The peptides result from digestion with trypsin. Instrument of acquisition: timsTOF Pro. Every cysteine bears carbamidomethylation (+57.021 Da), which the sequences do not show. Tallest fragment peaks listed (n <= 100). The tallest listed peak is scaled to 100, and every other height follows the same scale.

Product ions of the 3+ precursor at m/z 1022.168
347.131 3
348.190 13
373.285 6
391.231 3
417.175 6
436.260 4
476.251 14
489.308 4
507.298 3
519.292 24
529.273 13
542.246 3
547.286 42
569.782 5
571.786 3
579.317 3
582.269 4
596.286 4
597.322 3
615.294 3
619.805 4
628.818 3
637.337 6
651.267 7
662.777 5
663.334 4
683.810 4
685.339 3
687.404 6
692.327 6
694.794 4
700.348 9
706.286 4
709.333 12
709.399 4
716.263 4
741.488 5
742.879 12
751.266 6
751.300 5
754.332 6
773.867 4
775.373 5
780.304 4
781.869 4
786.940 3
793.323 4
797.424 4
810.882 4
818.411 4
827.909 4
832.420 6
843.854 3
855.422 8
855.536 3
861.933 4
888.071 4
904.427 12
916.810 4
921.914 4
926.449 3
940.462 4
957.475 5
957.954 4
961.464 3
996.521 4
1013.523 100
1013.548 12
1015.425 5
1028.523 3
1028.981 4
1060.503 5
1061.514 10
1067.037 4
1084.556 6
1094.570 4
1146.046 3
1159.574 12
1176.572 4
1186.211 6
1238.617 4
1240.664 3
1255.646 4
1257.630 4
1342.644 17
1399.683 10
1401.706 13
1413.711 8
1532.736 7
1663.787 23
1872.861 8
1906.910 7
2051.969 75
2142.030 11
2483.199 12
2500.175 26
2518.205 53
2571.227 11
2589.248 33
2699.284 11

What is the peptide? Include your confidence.
SFLQAPMEGVVLETYGSGNAPDNQADLLK
Assignment confidence: 0.99
Other candidates: none

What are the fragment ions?
y3 = 373.285, y6 = 687.404, y9 = 1013.523, y10 = 1084.556, y12 = 1255.646, y13 = 1342.644, y14 = 1399.683, y14^2+ = 700.348, y15^2+ = 781.869, y16 = 1663.787, y24 = 2518.205, y25 = 2589.248, b3 = 348.190, b4 = 476.251, b5 = 547.286, b7 = 775.373, b8 = 904.427, b10 = 1060.503, b11 = 1159.574, b13 = 1401.706, b20 = 2051.969, y12-NH3 = 1238.617, y12-NH3^2+ = 619.805, y24-H2O = 2500.175, y25-H2O = 2571.227, y26-H2O = 2699.284, b5-H2O = 529.273, a5 = 519.292, precursor^2+ = 1532.736

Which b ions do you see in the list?
b3, b4, b5, b7, b8, b10, b11, b13 and b20.

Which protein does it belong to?
asparaginase (lpp60, A0A1S3SNY5, Salmo salar), residues 293 to 321.